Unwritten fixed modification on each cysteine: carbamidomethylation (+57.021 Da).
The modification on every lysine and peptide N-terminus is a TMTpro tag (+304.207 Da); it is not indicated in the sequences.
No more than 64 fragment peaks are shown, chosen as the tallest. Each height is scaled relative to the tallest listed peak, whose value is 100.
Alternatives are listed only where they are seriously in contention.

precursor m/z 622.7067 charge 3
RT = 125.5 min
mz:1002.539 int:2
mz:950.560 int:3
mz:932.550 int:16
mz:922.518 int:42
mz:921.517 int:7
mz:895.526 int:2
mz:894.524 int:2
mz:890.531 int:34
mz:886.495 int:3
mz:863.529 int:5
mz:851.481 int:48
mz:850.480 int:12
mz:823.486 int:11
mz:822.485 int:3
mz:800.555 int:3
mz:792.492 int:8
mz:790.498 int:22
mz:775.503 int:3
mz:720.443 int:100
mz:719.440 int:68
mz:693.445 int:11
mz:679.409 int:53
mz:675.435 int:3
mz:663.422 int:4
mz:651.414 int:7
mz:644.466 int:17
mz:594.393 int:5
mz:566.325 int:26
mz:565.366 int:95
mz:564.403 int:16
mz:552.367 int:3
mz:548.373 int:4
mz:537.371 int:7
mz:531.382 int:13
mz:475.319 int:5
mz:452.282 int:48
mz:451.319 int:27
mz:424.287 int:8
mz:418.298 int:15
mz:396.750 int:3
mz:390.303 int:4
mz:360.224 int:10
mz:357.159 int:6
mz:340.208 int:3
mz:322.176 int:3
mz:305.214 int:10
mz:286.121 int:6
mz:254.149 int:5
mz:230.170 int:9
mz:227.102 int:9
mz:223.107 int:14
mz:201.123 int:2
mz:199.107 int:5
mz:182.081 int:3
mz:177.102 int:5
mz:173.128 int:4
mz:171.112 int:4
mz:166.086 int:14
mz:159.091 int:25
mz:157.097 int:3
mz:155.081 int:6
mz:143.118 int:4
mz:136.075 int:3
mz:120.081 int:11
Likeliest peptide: LLLMDWPELK, near certain, 99%
Chemical formula: C76[13C]14H146N14[15N]4O21S | Theoretical neutral mass: 1865.0982 Da | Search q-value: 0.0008 | Stretches of unproven order: none
Labelled peaks:
y1: 451.32
y2: 564.40
y3: 693.45
y4: 790.50
b1: 418.30
b2: 531.38
b3: 644.47
b4: 775.50
b5: 890.53
y3-H2O: 675.44
a1: 390.30
imm W: 159.09
whole tag: 305.21

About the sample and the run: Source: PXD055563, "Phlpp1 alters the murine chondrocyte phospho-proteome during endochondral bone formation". Source organism: Mus musculus. Sample conditions: material: chondrocytes; extract: total protein (unenriched); fraction: 10. Proteins were proteolysed with trypsin. Data acquired on Orbitrap Fusion Lumos.